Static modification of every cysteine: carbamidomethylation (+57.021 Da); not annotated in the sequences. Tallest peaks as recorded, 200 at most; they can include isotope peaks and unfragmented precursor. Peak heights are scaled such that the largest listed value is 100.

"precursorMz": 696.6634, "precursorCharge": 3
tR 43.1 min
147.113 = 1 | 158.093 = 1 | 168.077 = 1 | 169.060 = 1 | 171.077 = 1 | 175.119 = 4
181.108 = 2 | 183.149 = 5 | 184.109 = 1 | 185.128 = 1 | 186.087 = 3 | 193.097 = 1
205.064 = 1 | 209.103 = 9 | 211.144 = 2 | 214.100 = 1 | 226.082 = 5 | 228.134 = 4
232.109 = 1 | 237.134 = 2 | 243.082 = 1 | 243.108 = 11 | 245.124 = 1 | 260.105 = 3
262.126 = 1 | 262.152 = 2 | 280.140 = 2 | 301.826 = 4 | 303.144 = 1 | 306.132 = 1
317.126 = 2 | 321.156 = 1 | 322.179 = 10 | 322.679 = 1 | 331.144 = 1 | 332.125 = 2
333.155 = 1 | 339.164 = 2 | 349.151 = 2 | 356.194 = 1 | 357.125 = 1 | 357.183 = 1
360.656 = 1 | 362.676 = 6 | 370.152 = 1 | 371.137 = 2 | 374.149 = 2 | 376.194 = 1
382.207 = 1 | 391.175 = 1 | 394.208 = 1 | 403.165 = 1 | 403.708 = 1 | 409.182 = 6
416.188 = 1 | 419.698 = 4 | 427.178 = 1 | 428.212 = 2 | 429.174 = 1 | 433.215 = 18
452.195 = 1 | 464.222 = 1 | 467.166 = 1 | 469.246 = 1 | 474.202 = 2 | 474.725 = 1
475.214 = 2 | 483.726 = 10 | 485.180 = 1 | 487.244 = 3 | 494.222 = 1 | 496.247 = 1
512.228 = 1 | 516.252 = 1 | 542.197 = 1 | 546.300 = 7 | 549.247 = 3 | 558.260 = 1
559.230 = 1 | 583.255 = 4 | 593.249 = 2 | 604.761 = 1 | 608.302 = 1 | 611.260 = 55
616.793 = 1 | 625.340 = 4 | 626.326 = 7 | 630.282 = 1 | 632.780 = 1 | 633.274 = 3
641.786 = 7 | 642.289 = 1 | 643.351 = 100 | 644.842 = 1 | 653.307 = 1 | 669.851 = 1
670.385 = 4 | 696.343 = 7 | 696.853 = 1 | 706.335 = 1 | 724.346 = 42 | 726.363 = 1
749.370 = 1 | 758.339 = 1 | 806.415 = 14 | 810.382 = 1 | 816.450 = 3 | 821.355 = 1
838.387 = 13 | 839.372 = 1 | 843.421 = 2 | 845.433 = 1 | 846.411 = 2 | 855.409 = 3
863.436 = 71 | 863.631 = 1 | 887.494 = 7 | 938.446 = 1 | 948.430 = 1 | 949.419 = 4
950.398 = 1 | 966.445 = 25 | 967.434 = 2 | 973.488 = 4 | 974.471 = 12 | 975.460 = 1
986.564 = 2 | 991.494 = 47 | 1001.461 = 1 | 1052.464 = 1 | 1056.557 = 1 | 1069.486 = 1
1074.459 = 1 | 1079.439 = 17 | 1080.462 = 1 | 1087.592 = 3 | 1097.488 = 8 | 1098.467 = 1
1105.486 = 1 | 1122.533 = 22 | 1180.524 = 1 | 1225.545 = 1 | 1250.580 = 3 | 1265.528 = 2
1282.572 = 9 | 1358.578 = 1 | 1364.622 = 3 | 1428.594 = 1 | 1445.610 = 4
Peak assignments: 158.093 (y1-NH3) | 175.119 (y1) | 181.108 (a2) | 183.149 (PI-CO internal) | 185.128 (AI internal) | 186.087 (QG internal) | 209.103 (b2) | 211.144 (PI internal) | 228.134 (IN internal) | 232.109 (QM-CO internal) | 243.108 (NQ internal) | 245.124 (y2-NH3) | 260.105 (QM internal) | 262.152 (y2) | 280.140 (b3) | 306.132 (b6++) | 317.126 (MQG internal) | 322.179 (y6++) | 322.679 (y6++ 13C) | 332.125 (AEM internal) | 349.151 (QGY internal) | 356.194 (INQ internal) | 362.676 (b7++) | 374.149 (NQM internal) | 376.194 (y3) | 382.207 (PIGN internal) | 391.175 (b4-H2O) | 403.165 (AAEM internal) | 403.708 (y7++) | 409.182 (b4) | 416.188 (y4-NH3) | 419.698 (b8++) | 433.215 (y4) | 474.725 (b9-H2O++) | 475.214 (b9-NH3++) | 483.726 (b9++) | 487.244 (y9-H2O++) | 496.247 (y9++) | 546.300 (y5) | 549.247 (b10++) | 593.249 (b6-H2O) | 604.761 (b11-NH3++) | 611.260 (b6) | 616.793 (y11-H2O++) | 625.340 (y6-H2O) | 626.326 (y6-NH3) | 632.780 (b12-H2O++) | 633.274 (b12-NH3++) | 641.786 (b12++) | 642.289 (b12++ 13C) | 643.351 (y6) | 706.335 (b7-H2O) | 724.346 (b7) | 806.415 (y7) | 821.355 (b8-NH3) | 838.387 (b8) | 845.433 (y8-H2O) | 846.411 (y8-NH3) | 863.436 (y8) | 938.446 (a9) | 948.430 (b9-H2O) | 949.419 (b9-NH3) | 966.445 (b9) | 973.488 (y9-H2O) | 974.471 (y9-NH3) | 991.494 (y9) | 1069.486 (a10) | 1080.462 (b10-NH3) | 1097.488 (b10) | 1122.533 (y10) | 1225.545 (b11) | 1265.528 (b12-NH3) | 1282.572 (b12) | 1428.594 (b13-NH3)
Call: HAAEMAINQMQGYPIGNSR [near certain, 99%]
Molecular formula: C87H138N28O28S2
Precursor error: +0.3 ppm
Backbone bonds with an ion: 16 of 18
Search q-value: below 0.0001
From protein: RRM domain-containing protein (SMACR_01453, A0A8S8ZVD5)
Residues: 318-336
Species: Sordaria macrospora
Neutral mass: 2086.968 Da

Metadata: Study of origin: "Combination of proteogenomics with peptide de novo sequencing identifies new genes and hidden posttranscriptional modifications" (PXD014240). The sample derives from Sordaria macrospora. Cleaved with trypsin.